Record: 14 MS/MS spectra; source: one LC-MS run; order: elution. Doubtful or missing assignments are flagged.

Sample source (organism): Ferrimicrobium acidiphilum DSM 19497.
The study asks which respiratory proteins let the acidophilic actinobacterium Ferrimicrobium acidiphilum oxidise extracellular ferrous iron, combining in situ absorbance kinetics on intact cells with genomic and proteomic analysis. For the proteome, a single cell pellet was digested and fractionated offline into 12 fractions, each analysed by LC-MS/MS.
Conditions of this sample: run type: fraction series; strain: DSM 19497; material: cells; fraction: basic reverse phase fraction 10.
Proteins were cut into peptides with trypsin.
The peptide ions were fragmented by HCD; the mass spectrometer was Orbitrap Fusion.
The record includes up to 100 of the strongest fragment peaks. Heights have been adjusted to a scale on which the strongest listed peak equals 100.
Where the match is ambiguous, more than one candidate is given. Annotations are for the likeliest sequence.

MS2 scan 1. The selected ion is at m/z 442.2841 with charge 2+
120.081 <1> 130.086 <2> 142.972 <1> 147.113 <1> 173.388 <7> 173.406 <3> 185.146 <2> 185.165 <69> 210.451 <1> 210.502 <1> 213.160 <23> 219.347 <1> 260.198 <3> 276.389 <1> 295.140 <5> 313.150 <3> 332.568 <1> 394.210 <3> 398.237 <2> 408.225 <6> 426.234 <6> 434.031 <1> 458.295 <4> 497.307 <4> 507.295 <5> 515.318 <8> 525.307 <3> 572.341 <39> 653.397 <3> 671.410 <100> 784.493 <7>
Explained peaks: 147.11 is y1+ +K; 260.20 is y2+ +L; 458.30 is y4+ +PT; 515.32 is y5+ +G; 572.34 is y6+ +G; 671.41 is y7+ +V; 784.49 is y8+ +I; 213.16 is b2+ +VI; 130.09 is y1-NH3+; 497.31 is y5-H2O+; 653.40 is y7-H2O+; 185.17 is a2+; 313.15 is int(GGPT)
Best match: VIVGGPTLK
Confidence: near certain

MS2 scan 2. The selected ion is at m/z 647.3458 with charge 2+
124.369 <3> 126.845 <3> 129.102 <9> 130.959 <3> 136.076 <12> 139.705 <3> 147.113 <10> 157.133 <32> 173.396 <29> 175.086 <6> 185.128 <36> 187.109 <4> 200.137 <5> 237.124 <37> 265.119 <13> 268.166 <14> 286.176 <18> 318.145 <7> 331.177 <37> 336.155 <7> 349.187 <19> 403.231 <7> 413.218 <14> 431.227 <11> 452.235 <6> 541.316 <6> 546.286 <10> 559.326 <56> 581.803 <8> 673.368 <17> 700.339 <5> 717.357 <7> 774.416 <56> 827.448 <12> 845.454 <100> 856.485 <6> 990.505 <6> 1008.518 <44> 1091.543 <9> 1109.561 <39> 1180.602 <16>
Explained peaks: 147.11 is y1+ +K; 349.19 is y2+ +W[Oxidation]; 559.33 is y4+ +PL; 673.37 is y5+ +N; 774.42 is y6+ +T; 845.45 is y7+ +A; 1008.52 is y8+ +Y; 1109.56 is y9+ +T; 1180.60 is y10+ +A; 185.13 is b2+ +LA; 286.18 is b3+ +T; 129.10 is y1-H2O+; 331.18 is y2-H2O+; 541.32 is y4-H2O+; 827.45 is y7-H2O+; 990.51 is y8-H2O+; 546.29 is y9-H2O++; 581.80 is y10-H2O++; 268.17 is b3-H2O+; 431.23 is b4-H2O+; 717.36 is b7-H2O+; 157.13 is a2+; 237.12 is int(TY-CO); 265.12 is int(TY); 318.15 is int(ATY-H2O); 336.16 is int(ATY); 413.22 is int(PLW[Oxidation]); 136.08 is immonium Y
Best match: LATYATNPLW[Oxidation]K
Confidence: likely

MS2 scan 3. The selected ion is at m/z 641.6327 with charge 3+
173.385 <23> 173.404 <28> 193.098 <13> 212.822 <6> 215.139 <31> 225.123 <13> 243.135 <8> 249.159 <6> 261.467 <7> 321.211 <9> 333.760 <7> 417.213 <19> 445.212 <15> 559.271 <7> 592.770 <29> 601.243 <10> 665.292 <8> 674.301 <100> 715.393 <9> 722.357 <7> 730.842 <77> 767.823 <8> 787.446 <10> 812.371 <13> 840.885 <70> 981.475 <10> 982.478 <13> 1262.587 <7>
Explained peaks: 715.39 is y7+; 592.77 is y11++; 674.30 is y12++ +Y; 730.84 is y13++ +L; 812.37 is y14++ +Y; 840.89 is y15++ +G; 243.14 is b2+ +EL; 665.29 is y12-H2O++; 225.12 is b2-H2O+; 445.21 is b4-H2O+; 215.14 is a2+
Best match: ELGYLYC[Carbamidomethyl]GDHGAGHFVK
Confidence: very likely

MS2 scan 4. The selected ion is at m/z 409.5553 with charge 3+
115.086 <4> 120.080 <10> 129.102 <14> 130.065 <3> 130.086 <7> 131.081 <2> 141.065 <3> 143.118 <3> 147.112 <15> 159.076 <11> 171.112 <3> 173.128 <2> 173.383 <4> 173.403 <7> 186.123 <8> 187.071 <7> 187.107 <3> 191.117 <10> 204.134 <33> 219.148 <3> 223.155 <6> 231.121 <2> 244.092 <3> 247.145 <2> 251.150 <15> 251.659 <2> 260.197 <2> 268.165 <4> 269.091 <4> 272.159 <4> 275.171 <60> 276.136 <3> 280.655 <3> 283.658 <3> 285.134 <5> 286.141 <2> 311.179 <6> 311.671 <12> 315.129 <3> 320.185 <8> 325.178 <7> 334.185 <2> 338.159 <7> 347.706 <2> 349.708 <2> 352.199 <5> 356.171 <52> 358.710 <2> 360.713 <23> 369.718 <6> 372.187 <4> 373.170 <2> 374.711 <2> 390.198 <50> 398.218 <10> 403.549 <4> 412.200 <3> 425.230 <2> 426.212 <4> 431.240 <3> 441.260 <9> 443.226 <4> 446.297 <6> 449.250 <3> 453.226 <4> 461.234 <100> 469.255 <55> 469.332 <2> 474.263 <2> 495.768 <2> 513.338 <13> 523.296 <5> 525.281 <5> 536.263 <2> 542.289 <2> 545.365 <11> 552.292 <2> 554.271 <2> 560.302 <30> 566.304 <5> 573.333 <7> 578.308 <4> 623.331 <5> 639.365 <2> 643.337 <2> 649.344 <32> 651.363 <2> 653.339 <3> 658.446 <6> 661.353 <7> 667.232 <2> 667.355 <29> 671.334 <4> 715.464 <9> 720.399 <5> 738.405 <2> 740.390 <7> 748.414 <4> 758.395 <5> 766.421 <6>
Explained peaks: 147.11 is y1+ +K; 204.13 is y2+ +G; 275.17 is y3+ +A; 390.20 is y4+ +D; 461.23 is y5+ +A; 231.12 is y5++; 560.30 is y6+ +V; 280.66 is y6++; 661.35 is y7+ +T; 758.40 is y8+ +P; 578.31 is y11++ +FHL; 356.17 is b3+ +AFH; 469.26 is b4+ +L; 566.30 is b5+ +P; 283.66 is b5++; 667.36 is b6+ +T; 334.19 is b6++; 766.42 is b7+ +V; 129.10 is y1-H2O+; 130.09 is y1-NH3+; 186.12 is y2-H2O+; 187.11 is y2-NH3+; 372.19 is y4-H2O+; 373.17 is y4-NH3+; 443.23 is y5-H2O+; 542.29 is y6-H2O+; 643.34 is y7-H2O+; 740.39 is y8-H2O+; 495.77 is y10-H2O++; 338.16 is b3-H2O+; 649.34 is b6-H2O+; 325.18 is b6-H2O++; 748.41 is b7-H2O+; 374.71 is b7-H2O++; 191.12 is a2+; 441.26 is a4+; 403.55 is prec-H2O+++; 143.12 is int(VA-CO); 159.08 is int(AD-CO); 171.11 is int(VA); 187.07 is int(AD); 223.16 is int(HL-CO); 244.09 is int(DAG); 251.15 is int(HL); 272.16 is int(TVA); 285.13 is int(FH); 286.14 is int(VAD); 315.13 is int(ADAG); 398.22 is int(FHL); 449.25 is int(HLPT); 120.08 is immonium F
Best match: AFHLPTVADAGK
Confidence: near certain

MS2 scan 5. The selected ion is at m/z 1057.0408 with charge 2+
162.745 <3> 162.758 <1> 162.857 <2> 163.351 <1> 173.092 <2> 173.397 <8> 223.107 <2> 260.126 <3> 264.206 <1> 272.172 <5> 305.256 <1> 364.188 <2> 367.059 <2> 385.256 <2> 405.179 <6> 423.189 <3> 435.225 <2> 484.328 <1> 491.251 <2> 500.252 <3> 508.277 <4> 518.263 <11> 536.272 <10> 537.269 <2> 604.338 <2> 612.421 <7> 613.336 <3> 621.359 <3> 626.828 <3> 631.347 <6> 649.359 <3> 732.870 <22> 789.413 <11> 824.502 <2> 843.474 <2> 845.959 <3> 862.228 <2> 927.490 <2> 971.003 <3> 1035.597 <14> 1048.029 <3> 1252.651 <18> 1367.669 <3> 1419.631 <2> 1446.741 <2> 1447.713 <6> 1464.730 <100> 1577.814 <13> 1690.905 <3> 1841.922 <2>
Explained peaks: 272.17 is y2+ +PR; 385.26 is y3+ +I; 484.33 is y4+ +V; 612.42 is y5+ +K; 824.50 is y7+ +PN[Deamidated]; 1035.60 is y9+ +PN; 1252.65 is y11+ +GC[Carbamidomethyl]; 626.83 is y11++; 1367.67 is y12+ +D; 1464.73 is y13+ +P; 732.87 is y13++; 1577.81 is y14+ +L; 789.41 is y14++; 1690.91 is y15+ +L; 845.96 is y15++; 927.49 is y16++ +Y; 971.00 is y17++ +S; 173.09 is b2+ +TA; 260.13 is b3+ +S; 423.19 is b4+ +Y; 536.27 is b5+ +L; 649.36 is b6+ +L; 1841.92 is b17+; 1447.71 is y13-NH3+; 405.18 is b4-H2O+; 518.26 is b5-H2O+; 631.35 is b6-H2O+; 508.28 is a5+; 621.36 is a6+; 1048.03 is prec-H2O++; 364.19 is int(SYL); 435.23 is int(ASYL)
Best match: TASYLLPDGC[Carbamidomethyl]PNPN[Deamidated]KVIPR
Confidence: near certain

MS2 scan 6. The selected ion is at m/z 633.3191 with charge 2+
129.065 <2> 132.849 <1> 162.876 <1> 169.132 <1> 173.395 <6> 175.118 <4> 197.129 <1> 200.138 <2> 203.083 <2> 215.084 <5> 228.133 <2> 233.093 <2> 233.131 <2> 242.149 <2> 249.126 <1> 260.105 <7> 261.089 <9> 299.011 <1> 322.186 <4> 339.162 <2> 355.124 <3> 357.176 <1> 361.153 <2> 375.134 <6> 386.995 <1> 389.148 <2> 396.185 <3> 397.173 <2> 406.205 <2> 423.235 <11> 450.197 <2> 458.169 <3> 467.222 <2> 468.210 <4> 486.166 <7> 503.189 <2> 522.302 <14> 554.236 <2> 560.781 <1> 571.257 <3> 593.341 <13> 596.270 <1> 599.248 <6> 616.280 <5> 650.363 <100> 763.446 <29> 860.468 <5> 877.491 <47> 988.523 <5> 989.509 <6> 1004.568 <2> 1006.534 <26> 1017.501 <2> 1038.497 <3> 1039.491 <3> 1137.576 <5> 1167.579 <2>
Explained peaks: 175.12 is y1+ +R; 322.19 is y2+ +F; 423.24 is y3+ +T; 522.30 is y4+ +V; 593.34 is y5+ +A; 650.36 is y6+ +G; 763.45 is y7+ +L; 877.49 is y8+ +N; 1006.53 is y9+ +E; 1137.58 is y10+ +M; 129.07 is b2+ +GA; 260.11 is b3+ +M; 389.15 is b4+ +E; 503.19 is b5+ +N; 616.28 is b6+ +L; 406.21 is y3-NH3+; 860.47 is y8-NH3+; 988.52 is y9-H2O+; 989.51 is y9-NH3+; 560.78 is y10-NH3++; 486.17 is b5-NH3+; 599.25 is b6-NH3+; 361.15 is a4+; 200.14 is int(NL-CO); 203.08 is int(AM); 228.13 is int(NL); 242.15 is int(LGA); 261.09 is int(ME); 357.18 is int(ENL); 375.13 is int(MEN)
Best match: GAMENLGAVTFR
Confidence: near certain

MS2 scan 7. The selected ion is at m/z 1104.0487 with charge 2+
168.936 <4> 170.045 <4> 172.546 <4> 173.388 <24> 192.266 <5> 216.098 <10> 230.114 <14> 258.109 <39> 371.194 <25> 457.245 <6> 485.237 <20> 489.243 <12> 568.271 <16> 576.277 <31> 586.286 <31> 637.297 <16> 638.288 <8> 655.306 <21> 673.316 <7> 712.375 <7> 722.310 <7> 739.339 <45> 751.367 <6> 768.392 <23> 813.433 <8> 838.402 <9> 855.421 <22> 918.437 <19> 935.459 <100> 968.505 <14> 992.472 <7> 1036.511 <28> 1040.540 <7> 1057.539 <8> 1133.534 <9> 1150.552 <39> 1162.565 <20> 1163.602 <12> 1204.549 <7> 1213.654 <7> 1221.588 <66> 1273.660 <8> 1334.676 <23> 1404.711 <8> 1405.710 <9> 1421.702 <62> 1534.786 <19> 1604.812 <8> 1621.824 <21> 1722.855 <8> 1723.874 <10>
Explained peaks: 489.24 is y4+; 576.28 is y5+ +S; 739.34 is y6+ +Y; 838.40 is y7+ +V; 935.46 is y8+ +P; 1036.51 is y9+ +T; 1150.55 is y10+ +N; 1221.59 is y11+ +A; 1334.68 is y12+ +L; 1421.70 is y13+ +S; 1534.79 is y14+ +L; 1621.82 is y15+ +S; 1722.86 is y16+ +T; 258.11 is b2+ +[Carbamidomethyl]-AE; 371.19 is b3+ +L; 485.24 is b4+ +N; 586.29 is b5+ +T; 673.32 is b6+ +S; 722.31 is y6-NH3+; 918.44 is y8-NH3+; 1133.53 is y10-NH3+; 568.27 is b5-H2O+; 655.31 is b6-H2O+; 768.39 is b7-H2O+; 855.42 is b8-H2O+; 968.51 is b9-H2O+; 230.11 is a2+; 216.10 is int(NT)
Best match: [Carbamidomethyl]-AELNTSLSLANTPVYSNNNK
Confidence: likely

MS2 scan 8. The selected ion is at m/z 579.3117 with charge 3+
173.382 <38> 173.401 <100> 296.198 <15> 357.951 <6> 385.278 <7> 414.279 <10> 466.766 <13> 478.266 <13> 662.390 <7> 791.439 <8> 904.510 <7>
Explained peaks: 478.27 is y4+; 662.39 is y6+ +LA; 791.44 is y7+ +E; 904.51 is y8+ +L
Best match: ASEILSETLELAPYAK selected as M+1
Confidence: very likely

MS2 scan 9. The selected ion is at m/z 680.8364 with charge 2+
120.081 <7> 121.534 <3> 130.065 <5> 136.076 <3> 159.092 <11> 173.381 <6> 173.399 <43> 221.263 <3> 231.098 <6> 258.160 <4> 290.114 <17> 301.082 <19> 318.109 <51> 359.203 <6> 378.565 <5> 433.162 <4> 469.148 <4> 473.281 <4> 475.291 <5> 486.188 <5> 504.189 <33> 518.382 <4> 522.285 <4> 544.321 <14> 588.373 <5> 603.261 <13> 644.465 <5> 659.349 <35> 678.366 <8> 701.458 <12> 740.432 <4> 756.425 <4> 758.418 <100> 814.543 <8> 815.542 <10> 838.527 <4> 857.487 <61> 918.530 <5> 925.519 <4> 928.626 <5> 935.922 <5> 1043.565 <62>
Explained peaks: 473.28 is y4+; 544.32 is y5+ +A; 659.35 is y6+ +D; 758.42 is y7+ +V; 857.49 is y8+ +V; 1043.57 is y9+ +W; 522.29 is y9++; 318.11 is b2+ +DW[Oxidation]; 504.19 is b3+ +W; 603.26 is b4+ +V; 290.11 is a2+; 159.09 is immonium W
Best match: DW[Oxidation]WVVDAQGLR
Confidence: likely

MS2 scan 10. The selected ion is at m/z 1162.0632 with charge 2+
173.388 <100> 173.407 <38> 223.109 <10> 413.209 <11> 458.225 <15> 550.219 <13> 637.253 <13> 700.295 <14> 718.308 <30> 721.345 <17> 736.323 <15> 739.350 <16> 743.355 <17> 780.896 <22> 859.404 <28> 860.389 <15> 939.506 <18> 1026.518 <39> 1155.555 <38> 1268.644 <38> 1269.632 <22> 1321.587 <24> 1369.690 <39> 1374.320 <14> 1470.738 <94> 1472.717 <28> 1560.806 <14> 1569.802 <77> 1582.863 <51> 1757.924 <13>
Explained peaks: 1026.52 is y9+; 1155.56 is y10+ +Q[Deamidated]; 1268.64 is y11+ +L; 1369.69 is y12+ +T; 1470.74 is y13+ +T; 1569.80 is y14+ +V; 721.35 is y6-H2O+; 550.22 is b5-H2O+; 637.25 is b6-H2O+; 736.32 is b7-H2O+; 223.11 is a2+; 458.23 is int(SLQ[Deamidated]Q)
Best match: SYTTDSVVTTLQ[Deamidated]SSLQ[Deamidated]QTAYK
Confidence: toss-up
Lower-ranked matches: SYTTDSVVTTLQ[Deamidated]SSLQQ[Deamidated]TAYK, long shot
The site of the modification is ambiguous.

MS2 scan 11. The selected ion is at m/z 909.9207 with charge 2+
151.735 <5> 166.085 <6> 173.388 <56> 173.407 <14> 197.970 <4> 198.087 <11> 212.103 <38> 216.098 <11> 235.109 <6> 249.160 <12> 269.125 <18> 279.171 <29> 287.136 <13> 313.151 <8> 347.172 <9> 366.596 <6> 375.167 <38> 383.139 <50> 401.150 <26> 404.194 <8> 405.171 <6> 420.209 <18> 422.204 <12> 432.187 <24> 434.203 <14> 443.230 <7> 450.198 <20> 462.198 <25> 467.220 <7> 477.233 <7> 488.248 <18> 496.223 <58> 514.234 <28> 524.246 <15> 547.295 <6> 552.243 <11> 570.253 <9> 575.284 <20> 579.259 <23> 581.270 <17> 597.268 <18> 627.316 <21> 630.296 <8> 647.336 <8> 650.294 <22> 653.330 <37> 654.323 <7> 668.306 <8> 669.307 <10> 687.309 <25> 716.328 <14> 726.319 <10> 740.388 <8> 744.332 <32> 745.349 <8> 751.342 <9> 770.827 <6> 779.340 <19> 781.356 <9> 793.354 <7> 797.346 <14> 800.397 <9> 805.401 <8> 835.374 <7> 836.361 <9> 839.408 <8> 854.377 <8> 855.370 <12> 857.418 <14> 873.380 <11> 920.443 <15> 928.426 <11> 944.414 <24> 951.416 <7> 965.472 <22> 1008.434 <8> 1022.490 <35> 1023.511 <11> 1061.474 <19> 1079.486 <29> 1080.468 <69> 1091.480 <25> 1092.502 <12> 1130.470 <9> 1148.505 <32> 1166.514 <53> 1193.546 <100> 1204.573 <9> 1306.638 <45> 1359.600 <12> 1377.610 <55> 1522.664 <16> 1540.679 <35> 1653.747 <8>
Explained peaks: 166.09 is y1+ +F; 279.17 is y2+ +I; 653.33 is y5+ +PNY; 965.47 is y9+; 1022.49 is y10+ +G; 216.10 is b3+ +GGT; 287.14 is b4+ +A; 450.20 is b5+ +Y; 597.27 is b6+ +F; 668.31 is b7+ +A; 797.35 is b8+ +E; 854.38 is b9+ +G; 951.42 is b10+ +P; 1008.43 is b11+ +G; 1079.49 is b12+ +A; 1166.51 is b13+ +S; 1377.61 is b15+ +PN; 1540.68 is b16+ +Y; 1653.75 is b17+ +I; 1204.57 is y12-H2O+; 198.09 is b3-H2O+; 269.13 is b4-H2O+; 432.19 is b5-H2O+; 579.26 is b6-H2O+; 650.29 is b7-H2O+; 779.34 is b8-H2O+; 836.36 is b9-H2O+; 1061.47 is b12-H2O+; 1148.51 is b13-H2O+; 1359.60 is b15-H2O+; 1522.66 is b16-H2O+; 422.20 is a5+; 212.10 is int(GPG); 313.15 is int(PGAS); 375.17 is int(PNY); 462.20 is int(SPNY); 488.25 is int(PNYI); 524.25 is int(PGASPN)
Best match: GGTAYFAEGPGASPNYIF
Confidence: near certain

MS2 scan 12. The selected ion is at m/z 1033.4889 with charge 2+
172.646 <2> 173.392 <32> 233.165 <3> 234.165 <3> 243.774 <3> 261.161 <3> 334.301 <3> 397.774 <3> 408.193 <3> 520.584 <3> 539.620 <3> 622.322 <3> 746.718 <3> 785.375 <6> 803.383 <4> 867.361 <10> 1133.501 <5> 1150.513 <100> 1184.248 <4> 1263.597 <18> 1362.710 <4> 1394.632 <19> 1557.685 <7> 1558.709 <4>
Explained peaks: 867.36 is y8+; 1150.51 is y11+ +PSV; 1263.60 is y12+ +L; 1394.63 is y13+ +M; 1557.69 is y14+ +Y; 261.16 is b2+ +LF; 803.38 is b6+; 1133.50 is y11-NH3+; 785.38 is b6-H2O+; 233.17 is a2+; 408.19 is int(YML)
Best match: LFFTYMLPSVGSW[Dioxidation]SAGDR
Confidence: long shot

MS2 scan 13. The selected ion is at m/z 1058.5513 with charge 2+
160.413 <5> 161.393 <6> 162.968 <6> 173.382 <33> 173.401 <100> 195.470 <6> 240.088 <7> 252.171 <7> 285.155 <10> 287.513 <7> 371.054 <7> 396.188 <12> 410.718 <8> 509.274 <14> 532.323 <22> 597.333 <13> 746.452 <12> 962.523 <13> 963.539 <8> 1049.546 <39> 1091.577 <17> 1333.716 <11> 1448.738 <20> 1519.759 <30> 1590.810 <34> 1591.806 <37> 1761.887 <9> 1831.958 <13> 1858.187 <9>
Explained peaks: 532.32 is y4+; 746.45 is y6+ +LT; 962.52 is y8+ +TD; 1091.58 is y9+ +E; 1333.72 is y11+ +Q[Deamidated]L; 1448.74 is y12+ +D; 1519.76 is y13+ +A; 1590.81 is y14+ +A; 1831.96 is y17+ +AGL; 285.16 is b3+ +QGV; 597.33 is b7+; 396.19 is b5-NH3+; 509.27 is b6-NH3+; 1049.55 is prec-H2O++; 1591.81 is y14+ iso1
Best match: QGVAGLAADQ[Deamidated]LETDLTPLFR
Confidence: very likely

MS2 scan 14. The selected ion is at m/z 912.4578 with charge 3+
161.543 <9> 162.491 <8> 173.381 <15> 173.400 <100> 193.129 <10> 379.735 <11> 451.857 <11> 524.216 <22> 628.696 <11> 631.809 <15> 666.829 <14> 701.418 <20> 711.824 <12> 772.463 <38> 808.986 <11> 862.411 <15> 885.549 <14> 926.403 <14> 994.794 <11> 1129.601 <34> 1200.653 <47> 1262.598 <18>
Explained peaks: 701.42 is y7+; 772.46 is y8+ +A; 885.55 is y9+ +I; 1129.60 is y11+ +DE; 1200.65 is y12+ +A; 524.22 is b5+; 862.41 is b8+ +PLQ; 1262.60 is b12+; 631.81 is b12++; 711.82 is b13++ +C[Carbamidomethyl]
Best match: DHN[Deamidated]GVPLQATEVC[Carbamidomethyl]IADEIAAAADLIK
Confidence: likely